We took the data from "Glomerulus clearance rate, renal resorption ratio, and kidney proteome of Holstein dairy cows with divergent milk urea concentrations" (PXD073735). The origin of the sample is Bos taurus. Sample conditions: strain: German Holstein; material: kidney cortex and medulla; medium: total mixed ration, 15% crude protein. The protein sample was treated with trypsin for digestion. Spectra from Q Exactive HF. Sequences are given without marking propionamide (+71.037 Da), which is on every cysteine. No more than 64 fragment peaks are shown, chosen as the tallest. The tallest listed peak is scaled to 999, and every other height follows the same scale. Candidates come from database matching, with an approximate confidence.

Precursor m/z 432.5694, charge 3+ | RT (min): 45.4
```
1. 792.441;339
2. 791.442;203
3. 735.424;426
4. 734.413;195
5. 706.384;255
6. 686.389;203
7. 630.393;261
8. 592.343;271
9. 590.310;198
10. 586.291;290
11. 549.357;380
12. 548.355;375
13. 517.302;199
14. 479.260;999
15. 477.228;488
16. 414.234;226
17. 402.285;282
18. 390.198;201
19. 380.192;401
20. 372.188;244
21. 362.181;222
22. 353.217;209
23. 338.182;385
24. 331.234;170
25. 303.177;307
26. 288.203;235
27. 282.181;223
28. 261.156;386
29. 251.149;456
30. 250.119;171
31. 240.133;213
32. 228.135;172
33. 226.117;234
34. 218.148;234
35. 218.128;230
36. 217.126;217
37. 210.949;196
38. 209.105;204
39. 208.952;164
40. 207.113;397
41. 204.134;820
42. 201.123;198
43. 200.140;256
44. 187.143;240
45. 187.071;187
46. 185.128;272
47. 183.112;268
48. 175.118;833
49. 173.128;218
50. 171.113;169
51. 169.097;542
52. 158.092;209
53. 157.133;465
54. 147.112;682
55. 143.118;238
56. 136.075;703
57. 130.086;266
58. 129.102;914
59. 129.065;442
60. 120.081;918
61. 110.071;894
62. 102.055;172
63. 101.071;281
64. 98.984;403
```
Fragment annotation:
- 147.112: y1
- 261.156: y2
- 390.198: y3
- 477.228: y4
- 590.310: y5
- 251.149: b2
- 380.192: b3
- 479.260: b4
- 240.133: b4^2
- 592.343: b5
- 706.384: b6
- 129.102: y1-H2O
- 130.086: y1-NH3
- 372.188: y3-H2O
- 362.181: b3-H2O
- 102.055: Imm-E
- 110.071: Imm-H
Peptide matches:
1. HLEVLNLSENK - confident
Mods: none
Precursor error: -1.3 ppm
Backbone bonds with an ion: 9 of 10
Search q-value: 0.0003
Taxon: Bos taurus